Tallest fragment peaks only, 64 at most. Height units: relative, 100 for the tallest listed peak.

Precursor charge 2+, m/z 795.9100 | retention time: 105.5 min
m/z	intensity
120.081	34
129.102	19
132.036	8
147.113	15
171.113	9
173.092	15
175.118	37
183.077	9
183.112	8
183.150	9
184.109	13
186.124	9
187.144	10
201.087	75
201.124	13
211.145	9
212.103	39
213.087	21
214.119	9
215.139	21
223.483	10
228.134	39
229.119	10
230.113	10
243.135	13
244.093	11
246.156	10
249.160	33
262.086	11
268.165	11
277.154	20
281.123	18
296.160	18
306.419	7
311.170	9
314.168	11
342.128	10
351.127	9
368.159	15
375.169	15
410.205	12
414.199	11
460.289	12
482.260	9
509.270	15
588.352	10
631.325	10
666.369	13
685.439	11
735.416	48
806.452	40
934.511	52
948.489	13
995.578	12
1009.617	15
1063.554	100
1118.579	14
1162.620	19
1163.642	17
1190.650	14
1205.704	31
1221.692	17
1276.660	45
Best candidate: EAINVEQAFQTIAR picked at isotope +1 (90%)
Mods: none | Taxon: Homo sapiens | Stretches of unproven order: E1-A2, T11-I12
Peak labels:
175.118  y(1)
246.156  y(2)
460.289  y(4)
588.352  y(5)
735.416  y(6)
806.452  y(7)
934.511  y(8)
1063.554  y(9)
1162.620  y(10)
1276.660  y(11)
201.087  b(2)
314.168  b(3)
183.077  b(2)-H2O
296.160  b(3)-H2O
410.205  b(4)-H2O
509.270  b(5)-H2O
173.092  a(2)
186.124  internal-NV-CO
187.144  internal-TI-CO
201.124  internal-VE-CO
212.103  internal-QT-H2O
214.119  internal-NV
215.139  internal-TI
228.134  internal-IN
229.119  internal-VE
230.113  internal-QT
120.081  immonium F

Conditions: The sample comes from Homo sapiens. Sample details: material: cord blood-derived erythroid cells; fraction: SCX fraction 2; method: Q Exactive, label-free. Enzyme used for proteolysis: trypsin. Fragmentation was carried out by HCD.